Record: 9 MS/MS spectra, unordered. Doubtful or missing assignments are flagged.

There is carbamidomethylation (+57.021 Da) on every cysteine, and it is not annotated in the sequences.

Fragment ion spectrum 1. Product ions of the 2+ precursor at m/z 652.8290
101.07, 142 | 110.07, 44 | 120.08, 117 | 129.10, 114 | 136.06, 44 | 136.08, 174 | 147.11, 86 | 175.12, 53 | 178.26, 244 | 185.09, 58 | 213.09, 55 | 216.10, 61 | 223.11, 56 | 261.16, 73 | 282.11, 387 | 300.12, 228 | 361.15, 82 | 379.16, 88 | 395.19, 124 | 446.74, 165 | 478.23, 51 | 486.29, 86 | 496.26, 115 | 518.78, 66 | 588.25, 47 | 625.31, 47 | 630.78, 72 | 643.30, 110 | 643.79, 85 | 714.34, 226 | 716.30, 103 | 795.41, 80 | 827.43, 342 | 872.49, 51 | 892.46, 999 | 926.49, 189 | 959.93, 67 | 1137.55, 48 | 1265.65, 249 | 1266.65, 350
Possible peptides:
1. DPSLPGLEPSHR (strong)
Calculated mass: 1303.6521 Da
Share of listed intensity explained: 41%
Backbone bonds with an ion: 7 of 11
Annotation:
101.07, 142 "?" | 110.07, 44 "immonium H" | 120.08, 117 "?" | 129.10, 114 "?" | 136.06, 44 "?" | 136.08, 174 "?" | 147.11, 86 "?" | 175.12, 53 "y1" | 178.26, 244 "?" | 185.09, 58 "a2" | 213.09, 55 "b2" | 216.10, 61 "?" | 223.11, 56 "?" | 261.16, 73 "?" | 282.11, 387 "b3-H2O" | 300.12, 228 "b3" | 361.15, 82 "?" | 379.16, 88 "?" | 395.19, 124 "b4-H2O" | 446.74, 165 "y8++" | 478.23, 51 "?" | 486.29, 86 "?" | 496.26, 115 "y4" | 518.78, 66 "?" | 588.25, 47 "?" | 625.31, 47 "y5" | 630.78, 72 "?" | 643.30, 110 "?" | 643.79, 85 "?" | 714.34, 226 "?" | 716.30, 103 "?" | 795.41, 80 "y7" | 827.43, 342 "?" | 872.49, 51 "?" | 892.46, 999 "y8" | 926.49, 189 "?" | 959.93, 67 "?" | 1137.55, 48 "?" | 1265.65, 249 "?" | 1266.65, 350 "?"

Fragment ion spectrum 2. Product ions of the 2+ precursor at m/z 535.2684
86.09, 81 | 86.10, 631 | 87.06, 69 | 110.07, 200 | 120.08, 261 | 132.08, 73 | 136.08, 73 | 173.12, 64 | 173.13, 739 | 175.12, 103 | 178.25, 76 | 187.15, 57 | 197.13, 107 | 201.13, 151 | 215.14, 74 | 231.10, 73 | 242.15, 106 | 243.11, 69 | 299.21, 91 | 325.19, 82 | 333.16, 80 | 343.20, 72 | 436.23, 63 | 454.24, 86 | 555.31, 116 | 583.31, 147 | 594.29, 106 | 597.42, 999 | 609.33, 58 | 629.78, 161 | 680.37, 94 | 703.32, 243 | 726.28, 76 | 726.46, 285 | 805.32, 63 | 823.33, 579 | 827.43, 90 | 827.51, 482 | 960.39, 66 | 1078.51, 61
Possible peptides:
1. NQFASFIDK (very weak)
Annotation:
86.09, 81 "?" | 86.10, 631 "immonium L/I" | 87.06, 69 "a1" | 110.07, 200 "?" | 120.08, 261 "immonium F" | 132.08, 73 "?" | 136.08, 73 "?" | 173.12, 64 "?" | 173.13, 739 "?" | 175.12, 103 "?" | 178.25, 76 "?" | 187.15, 57 "?" | 197.13, 107 "?" | 201.13, 151 "?" | 215.14, 74 "?" | 231.10, 73 "?" | 242.15, 106 "?" | 243.11, 69 "b2" | 299.21, 91 "?" | 325.19, 82 "?" | 333.16, 80 "?" | 343.20, 72 "?" | 436.23, 63 "?" | 454.24, 86 "?" | 555.31, 116 "?" | 583.31, 147 "?" | 594.29, 106 "?" | 597.42, 999 "?" | 609.33, 58 "y5" | 629.78, 161 "?" | 680.37, 94 "y6" | 703.32, 243 "?" | 726.28, 76 "?" | 726.46, 285 "?" | 805.32, 63 "?" | 823.33, 579 "?" | 827.43, 90 "y7" | 827.51, 482 "?" | 960.39, 66 "?" | 1078.51, 61 "?"

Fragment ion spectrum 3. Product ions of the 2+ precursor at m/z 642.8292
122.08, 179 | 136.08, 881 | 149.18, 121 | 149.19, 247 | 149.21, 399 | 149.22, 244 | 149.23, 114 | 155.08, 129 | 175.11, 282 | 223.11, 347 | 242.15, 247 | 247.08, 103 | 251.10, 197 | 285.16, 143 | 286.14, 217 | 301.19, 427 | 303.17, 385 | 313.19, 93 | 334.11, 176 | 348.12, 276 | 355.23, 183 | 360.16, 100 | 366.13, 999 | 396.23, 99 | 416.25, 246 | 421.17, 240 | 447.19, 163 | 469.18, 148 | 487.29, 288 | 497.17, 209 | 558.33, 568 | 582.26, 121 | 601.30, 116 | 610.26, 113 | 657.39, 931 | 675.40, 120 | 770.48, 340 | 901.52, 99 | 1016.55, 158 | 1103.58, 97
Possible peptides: unassigned

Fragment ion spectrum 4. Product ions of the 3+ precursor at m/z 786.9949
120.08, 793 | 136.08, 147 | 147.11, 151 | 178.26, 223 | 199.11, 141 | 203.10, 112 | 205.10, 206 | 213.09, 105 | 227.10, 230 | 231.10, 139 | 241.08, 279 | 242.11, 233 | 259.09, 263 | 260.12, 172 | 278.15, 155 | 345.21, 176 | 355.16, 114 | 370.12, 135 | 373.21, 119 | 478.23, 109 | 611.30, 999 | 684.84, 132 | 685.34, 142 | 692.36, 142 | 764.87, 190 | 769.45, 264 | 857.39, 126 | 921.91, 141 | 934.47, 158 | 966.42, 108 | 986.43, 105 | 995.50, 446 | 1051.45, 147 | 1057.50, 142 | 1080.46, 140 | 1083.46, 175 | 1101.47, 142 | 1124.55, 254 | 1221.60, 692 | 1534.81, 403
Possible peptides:
1. EEEEEEEEEQLNQTLAEMK + a sodium ion in place of a proton (+21.982 Da) (site open) (strong)
Annotation:
120.08, 793 "?" | 136.08, 147 "?" | 147.11, 151 "y1" | 178.26, 223 "?" | 199.11, 141 "?" | 203.10, 112 "?" | 205.10, 206 "?" | 213.09, 105 "?" | 227.10, 230 "?" | 231.10, 139 "a2" | 241.08, 279 "b2-H2O" | 242.11, 233 "?" | 259.09, 263 "b2" | 260.12, 172 "?" | 278.15, 155 "y2" | 345.21, 176 "?" | 355.16, 114 "?" | 370.12, 135 "b3-H2O" | 373.21, 119 "?" | 478.23, 109 "y4" | 611.30, 999 "?" | 684.84, 132 "?" | 685.34, 142 "?" | 692.36, 142 "y6" | 764.87, 190 "?" | 769.45, 264 "?" | 857.39, 126 "y14++" | 921.91, 141 "y15++" | 934.47, 158 "y8" | 966.42, 108 "?" | 986.43, 105 "y16++" | 995.50, 446 "?" | 1051.45, 147 "?" | 1057.50, 142 "?" | 1080.46, 140 "?" | 1083.46, 175 "?" | 1101.47, 142 "?" | 1124.55, 254 "?" | 1221.60, 692 "?" | 1534.81, 403 "?"

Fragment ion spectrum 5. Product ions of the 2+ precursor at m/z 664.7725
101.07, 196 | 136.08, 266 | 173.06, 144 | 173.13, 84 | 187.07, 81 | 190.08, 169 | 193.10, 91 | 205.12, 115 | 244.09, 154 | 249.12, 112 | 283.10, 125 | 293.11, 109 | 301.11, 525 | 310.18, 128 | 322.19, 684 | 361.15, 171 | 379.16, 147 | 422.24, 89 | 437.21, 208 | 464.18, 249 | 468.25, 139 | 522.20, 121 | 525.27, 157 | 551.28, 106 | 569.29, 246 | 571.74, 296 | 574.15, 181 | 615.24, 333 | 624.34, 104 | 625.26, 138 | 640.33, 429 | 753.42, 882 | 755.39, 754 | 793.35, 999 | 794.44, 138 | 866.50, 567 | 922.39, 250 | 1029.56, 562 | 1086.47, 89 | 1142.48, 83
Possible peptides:
1. ADGYEPPVQESV + a potassium ion in place of a proton (+37.956 Da) (site open) (weak)
Annotation:
101.07, 196 "immonium Q" | 136.08, 266 "immonium Y" | 173.06, 144 "?" | 173.13, 84 "?" | 187.07, 81 "b2" | 190.08, 169 "?" | 193.10, 91 "?" | 205.12, 115 "y2" | 244.09, 154 "b3" | 249.12, 112 "?" | 283.10, 125 "?" | 293.11, 109 "?" | 301.11, 525 "?" | 310.18, 128 "?" | 322.19, 684 "?" | 361.15, 171 "?" | 379.16, 147 "?" | 422.24, 89 "int(PPVQ)" | 437.21, 208 "?" | 464.18, 249 "?" | 468.25, 139 "?" | 522.20, 121 "?" | 525.27, 157 "?" | 551.28, 106 "?" | 569.29, 246 "?" | 571.74, 296 "?" | 574.15, 181 "?" | 615.24, 333 "b6-H2O" | 624.34, 104 "?" | 625.26, 138 "?" | 640.33, 429 "?" | 753.42, 882 "?" | 755.39, 754 "?" | 793.35, 999 "y7" | 794.44, 138 "?" | 866.50, 567 "?" | 922.39, 250 "y8" | 1029.56, 562 "?" | 1086.47, 89 "?" | 1142.48, 83 "y10"

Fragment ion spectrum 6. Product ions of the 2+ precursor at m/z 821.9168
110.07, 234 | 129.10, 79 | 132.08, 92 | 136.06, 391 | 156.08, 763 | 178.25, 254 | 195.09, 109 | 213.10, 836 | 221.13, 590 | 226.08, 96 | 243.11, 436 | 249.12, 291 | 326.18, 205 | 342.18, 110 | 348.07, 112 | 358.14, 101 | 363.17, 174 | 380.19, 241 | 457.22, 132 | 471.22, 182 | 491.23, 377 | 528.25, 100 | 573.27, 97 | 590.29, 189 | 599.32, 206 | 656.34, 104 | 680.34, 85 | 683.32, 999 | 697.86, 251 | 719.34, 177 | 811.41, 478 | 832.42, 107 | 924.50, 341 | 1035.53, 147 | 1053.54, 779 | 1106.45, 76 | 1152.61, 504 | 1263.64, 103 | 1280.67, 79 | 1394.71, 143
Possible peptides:
1. TFNQVEIKPEMIGH (very strong)
Calculated mass: 1641.8185 Da
Share of listed intensity explained: 84%
Backbone bonds with an ion: 11 of 13
Annotation:
110.07, 234 "immonium H" | 129.10, 79 "?" | 132.08, 92 "?" | 136.06, 391 "?" | 156.08, 763 "y1" | 178.25, 254 "?" | 195.09, 109 "y2-H2O" | 213.10, 836 "y2" | 221.13, 590 "a2" | 226.08, 96 "?" | 243.11, 436 "int(NQ)" | 249.12, 291 "b2" | 326.18, 205 "y3" | 342.18, 110 "int(NQV)" | 348.07, 112 "?" | 358.14, 101 "int(PEM)" | 363.17, 174 "b3" | 380.19, 241 "?" | 457.22, 132 "y4" | 471.22, 182 "int(NQVE)" | 491.23, 377 "b4" | 528.25, 100 "int(PEMIG)" | 573.27, 97 "b5-NH3" | 590.29, 189 "b5" | 599.32, 206 "?" | 656.34, 104 "?" | 680.34, 85 "?" | 683.32, 999 "y6" | 697.86, 251 "y12++" | 719.34, 177 "b6" | 811.41, 478 "y7" | 832.42, 107 "b7" | 924.50, 341 "y8" | 1035.53, 147 "y9-H2O" | 1053.54, 779 "y9" | 1106.45, 76 "?" | 1152.61, 504 "y10" | 1263.64, 103 "y11-NH3" | 1280.67, 79 "y11" | 1394.71, 143 "y12"

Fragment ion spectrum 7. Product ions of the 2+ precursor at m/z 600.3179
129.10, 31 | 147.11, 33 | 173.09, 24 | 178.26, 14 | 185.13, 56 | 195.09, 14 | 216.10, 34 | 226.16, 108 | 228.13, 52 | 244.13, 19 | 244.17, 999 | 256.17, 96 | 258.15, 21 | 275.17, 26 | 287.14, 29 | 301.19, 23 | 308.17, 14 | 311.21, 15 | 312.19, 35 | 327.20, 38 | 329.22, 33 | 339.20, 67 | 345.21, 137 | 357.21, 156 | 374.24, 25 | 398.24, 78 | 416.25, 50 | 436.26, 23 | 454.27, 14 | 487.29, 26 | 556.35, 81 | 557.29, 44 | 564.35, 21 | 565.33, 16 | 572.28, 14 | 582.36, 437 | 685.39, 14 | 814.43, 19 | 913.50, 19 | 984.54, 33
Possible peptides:
1. SQAVEKPPSEK (strong)
Calculated mass: 1198.6194 Da
Share of listed intensity explained: 9%
Backbone bonds with an ion: 6 of 10
Annotation:
129.10, 31 "y1-H2O" | 147.11, 33 "y1" | 173.09, 24 "?" | 178.26, 14 "?" | 185.13, 56 "?" | 195.09, 14 "?" | 216.10, 34 "b2" | 226.16, 108 "?" | 228.13, 52 "?" | 244.13, 19 "?" | 244.17, 999 "?" | 256.17, 96 "?" | 258.15, 21 "y2-H2O" | 275.17, 26 "?" | 287.14, 29 "b3" | 301.19, 23 "?" | 308.17, 14 "?" | 311.21, 15 "?" | 312.19, 35 "?" | 327.20, 38 "?" | 329.22, 33 "?" | 339.20, 67 "?" | 345.21, 137 "?" | 357.21, 156 "?" | 374.24, 25 "?" | 398.24, 78 "?" | 416.25, 50 "?" | 436.26, 23 "?" | 454.27, 14 "?" | 487.29, 26 "?" | 556.35, 81 "?" | 557.29, 44 "y5" | 564.35, 21 "?" | 565.33, 16 "?" | 572.28, 14 "?" | 582.36, 437 "?" | 685.39, 14 "y6" | 814.43, 19 "y7" | 913.50, 19 "y8" | 984.54, 33 "y9"

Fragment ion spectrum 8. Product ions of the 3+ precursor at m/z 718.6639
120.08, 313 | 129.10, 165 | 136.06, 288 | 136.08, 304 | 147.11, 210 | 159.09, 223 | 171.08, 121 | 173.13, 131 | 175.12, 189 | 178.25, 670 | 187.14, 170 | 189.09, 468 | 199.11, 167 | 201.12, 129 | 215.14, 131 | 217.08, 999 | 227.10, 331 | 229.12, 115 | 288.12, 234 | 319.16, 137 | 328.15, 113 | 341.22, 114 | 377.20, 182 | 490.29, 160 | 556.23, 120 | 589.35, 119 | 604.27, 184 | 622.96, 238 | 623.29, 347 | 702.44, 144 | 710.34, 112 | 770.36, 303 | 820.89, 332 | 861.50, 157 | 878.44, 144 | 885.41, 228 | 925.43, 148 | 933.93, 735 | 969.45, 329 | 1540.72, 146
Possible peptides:
1. SEAPETPMEEEAELVLTEK plus a sodium ion in place of a proton (+21.982 Da), site not determined (strong)
Annotation:
120.08, 313 "?" | 129.10, 165 "y1-H2O" | 136.06, 288 "?" | 136.08, 304 "?" | 147.11, 210 "y1" | 159.09, 223 "?" | 171.08, 121 "?" | 173.13, 131 "?" | 175.12, 189 "?" | 178.25, 670 "?" | 187.14, 170 "int(LT-CO)" | 189.09, 468 "a2" | 199.11, 167 "int(TP)" | 201.12, 129 "?" | 215.14, 131 "int(LT)" | 217.08, 999 "b2" | 227.10, 331 "int(PE)" | 229.12, 115 "?" | 288.12, 234 "b3" | 319.16, 137 "?" | 328.15, 113 "int(PET)" | 341.22, 114 "?" | 377.20, 182 "y3" | 490.29, 160 "y4" | 556.23, 120 "?" | 589.35, 119 "y5" | 604.27, 184 "?" | 622.96, 238 "y16+++" | 623.29, 347 "y16+++ 13C" | 702.44, 144 "y6" | 710.34, 112 "?" | 770.36, 303 "y13++" | 820.89, 332 "y14++" | 861.50, 157 "?" | 878.44, 144 "?" | 885.41, 228 "y15++" | 925.43, 148 "y16-NH3++" | 933.93, 735 "y16++" | 969.45, 329 "y17++" | 1540.72, 146 "?"

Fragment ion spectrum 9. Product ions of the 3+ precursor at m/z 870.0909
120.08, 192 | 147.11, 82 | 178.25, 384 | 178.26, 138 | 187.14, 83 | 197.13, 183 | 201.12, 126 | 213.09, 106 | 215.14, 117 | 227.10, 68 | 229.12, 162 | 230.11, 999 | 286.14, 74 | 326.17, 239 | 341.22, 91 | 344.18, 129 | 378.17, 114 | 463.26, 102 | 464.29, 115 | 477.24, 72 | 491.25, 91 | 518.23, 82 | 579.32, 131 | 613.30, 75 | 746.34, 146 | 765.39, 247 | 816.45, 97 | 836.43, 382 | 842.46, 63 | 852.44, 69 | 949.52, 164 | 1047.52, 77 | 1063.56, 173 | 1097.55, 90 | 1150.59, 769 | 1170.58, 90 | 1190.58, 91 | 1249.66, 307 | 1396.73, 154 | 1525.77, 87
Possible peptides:
1. LDGETTDLQDQIAELQAQIDELK with a sodium ion in place of a proton (+21.982 Da) (unlocalised) (very weak)
Annotation:
120.08, 192 "?" | 147.11, 82 "y1" | 178.25, 384 "?" | 178.26, 138 "?" | 187.14, 83 "?" | 197.13, 183 "?" | 201.12, 126 "a2" | 213.09, 106 "?" | 215.14, 117 "?" | 227.10, 68 "?" | 229.12, 162 "b2" | 230.11, 999 "?" | 286.14, 74 "b3" | 326.17, 239 "?" | 341.22, 91 "?" | 344.18, 129 "?" | 378.17, 114 "?" | 463.26, 102 "?" | 464.29, 115 "?" | 477.24, 72 "?" | 491.25, 91 "?" | 518.23, 82 "?" | 579.32, 131 "?" | 613.30, 75 "?" | 746.34, 146 "?" | 765.39, 247 "?" | 816.45, 97 "y7" | 836.43, 382 "?" | 842.46, 63 "?" | 852.44, 69 "?" | 949.52, 164 "?" | 1047.52, 77 "?" | 1063.56, 173 "?" | 1097.55, 90 "y19++" | 1150.59, 769 "?" | 1170.58, 90 "?" | 1190.58, 91 "y21++" | 1249.66, 307 "?" | 1396.73, 154 "?" | 1525.77, 87 "?"

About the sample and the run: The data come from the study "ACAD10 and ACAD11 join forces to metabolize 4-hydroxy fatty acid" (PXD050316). Taxon: Homo sapiens. Sample details: material: cell lysate affinity pull-down; extract: anti-HA pull-down. The peptides come from proteins digested with trypsin. The spectra come from Orbitrap Fusion Lumos, and fragmentation was by HCD.